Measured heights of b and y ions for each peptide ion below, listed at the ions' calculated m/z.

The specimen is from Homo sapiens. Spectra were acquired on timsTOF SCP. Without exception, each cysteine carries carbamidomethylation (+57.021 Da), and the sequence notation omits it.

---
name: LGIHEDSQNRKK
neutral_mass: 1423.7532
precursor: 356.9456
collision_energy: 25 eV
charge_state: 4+
Mz: [275.208,333.166,380.725,431.309,438.238,502.760,545.352,571.289,673.410,752.357,760.442,875.469,1004.512]
y: [48,93,100,79,84,78,54,72,53,51,78,55,6]
label: ["y2","b6²⁺","y6²⁺","y3","y7²⁺","y8²⁺","y4","y9²⁺","y5","b7","y6","y7","y8"]

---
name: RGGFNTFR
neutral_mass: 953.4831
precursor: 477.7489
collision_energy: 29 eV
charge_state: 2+
Mz: [214.130,271.151,322.187,418.220,423.235,532.263,537.278,633.310,684.346,741.368,780.379,798.389]
y: [58,58,71,59,80,100,69,86,81,42,51,71]
label: ["b2","b3","y2","b4","y3","b5","y4","b6","y5","y6","b7","y7"]

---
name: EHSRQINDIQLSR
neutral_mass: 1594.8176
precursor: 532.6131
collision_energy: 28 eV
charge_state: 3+
Mz: [319.654,375.235,433.217,490.731,503.294,510.242,616.378,621.849,638.300,665.365,731.405,845.448]
y: [82,45,100,74,72,6,28,60,46,71,43,29]
label: ["b5²⁺","y3","b7²⁺","b8²⁺","y4","b4","y5","y10²⁺","b5","y11²⁺","y6","y7"]

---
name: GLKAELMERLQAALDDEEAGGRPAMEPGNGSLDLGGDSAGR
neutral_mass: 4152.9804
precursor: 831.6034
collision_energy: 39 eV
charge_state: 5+
Mz: [366.685,499.287,505.237,562.258,612.372,619.279,706.390,732.363,762.932,820.445,847.390,942.480,960.474,1042.520,1047.506]
y: [77,78,100,75,41,84,64,29,47,50,69,51,15,92,59]
label: ["y8²⁺","b5","y5","y6","b6","y7","b13²⁺","y8","b14²⁺","b15²⁺","y9","b17²⁺","y10","b19²⁺","y11"]

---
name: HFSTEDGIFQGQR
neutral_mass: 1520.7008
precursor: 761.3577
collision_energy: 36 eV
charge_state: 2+
Mz: [285.135,360.199,372.167,473.214,602.257,635.326,717.284,805.432]
y: [65,72,100,75,83,56,67,36]
label: ["b2","y3","b3","b4","b5","y5","b6","y7"]

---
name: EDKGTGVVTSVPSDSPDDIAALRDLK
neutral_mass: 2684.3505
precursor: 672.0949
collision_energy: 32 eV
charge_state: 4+
Mz: [260.197,531.325,588.262,613.841,657.357,687.331,714.870,786.399,806.912,856.447,899.567,899.963,950.487]
y: [76,54,98,7,78,70,7,98,89,23,49,100,68]
label: ["y2","y4","b6","y11²⁺","y12²⁺","b7","y13²⁺","b8","y15²⁺","y16²⁺","y8","y17²⁺","y18²⁺"]